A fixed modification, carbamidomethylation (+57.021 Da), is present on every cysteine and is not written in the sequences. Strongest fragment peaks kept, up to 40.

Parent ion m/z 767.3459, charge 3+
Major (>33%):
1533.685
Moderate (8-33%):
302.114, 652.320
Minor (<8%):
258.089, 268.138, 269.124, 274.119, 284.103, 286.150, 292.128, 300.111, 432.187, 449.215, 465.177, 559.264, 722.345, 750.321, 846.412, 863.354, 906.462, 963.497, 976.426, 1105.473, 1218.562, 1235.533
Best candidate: SWDVCSQLGQSEGYQDLATR
Estimated confidence: 0.60
Other contenders: something unlisted 0.40
Observed mass: 2299.016 Da
Fragment matches: 274.119 = b2, 976.426 = b8

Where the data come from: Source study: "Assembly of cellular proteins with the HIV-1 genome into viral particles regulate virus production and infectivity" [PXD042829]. Species: Homo sapiens. The enzyme used for digestion was trypsin. Acquired on Q Exactive. Processing: isotope clusters collapsed and converted to charge 1; other peaks left as measured.